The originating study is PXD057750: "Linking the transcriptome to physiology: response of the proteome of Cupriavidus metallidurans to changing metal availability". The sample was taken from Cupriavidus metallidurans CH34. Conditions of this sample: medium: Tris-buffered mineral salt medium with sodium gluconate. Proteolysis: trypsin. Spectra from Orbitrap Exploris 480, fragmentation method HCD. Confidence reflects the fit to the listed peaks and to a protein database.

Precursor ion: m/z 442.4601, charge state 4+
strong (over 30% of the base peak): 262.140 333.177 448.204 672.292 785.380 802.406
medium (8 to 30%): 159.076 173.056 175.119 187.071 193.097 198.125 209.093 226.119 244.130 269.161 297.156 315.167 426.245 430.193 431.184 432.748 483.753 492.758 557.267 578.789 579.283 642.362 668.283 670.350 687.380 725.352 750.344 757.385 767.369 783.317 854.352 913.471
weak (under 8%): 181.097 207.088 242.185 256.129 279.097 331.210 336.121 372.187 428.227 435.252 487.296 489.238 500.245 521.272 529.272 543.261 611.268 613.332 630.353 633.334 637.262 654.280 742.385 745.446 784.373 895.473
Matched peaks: [(262.140, "y2 +DK"), (333.177, "y3 +A"), (448.204, "y4 +D"), (611.268, "y5 +Y"), (668.283, "y6 +G"), (783.317, "y7 +N(+0.98)"), (854.352, "y8 +A"), (173.056, "b2 +DG"), (428.227, "b4 +VR"), (672.292, "b6 +DE"), (785.380, "b7 +L"), (913.471, "b8 +K"), (492.758, "b9 2+ +A"), (578.789, "b11 2+ +N(+0.98)G"), (315.167, "y3-H2O"), (430.193, "y4-H2O"), (431.184, "y4-NH3"), (654.280, "b6-H2O"), (767.369, "b7-H2O"), (895.473, "b8-H2O"), (483.753, "b9-H2O 2+"), (244.130, "a3"), (757.385, "a7"), (159.076, "int AN(+0.98)-CO"), (187.071, "int AN(+0.98)"), (242.185, "int LK"), (279.097, "int YD"), (336.121, "int N(+0.98)GY"), (372.187, "int KAN(+0.98)G"), (500.245, "int VRDE")]
Peptide call: DGVRDELKAN(+0.98)GYDADK
Assignment confidence: very high
Calculated monoisotopic mass: 1765.8119 Da | Mass error: -0.3 ppm | Matched intensity: 63% | Backbone bonds with an ion: 11 of 15 | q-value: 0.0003 | Protein: ABC transporter, periplasmic substrate-binding protein (Rmet_1211, Q1LP29) | Residues: 47-62 | Organism: Cupriavidus metallidurans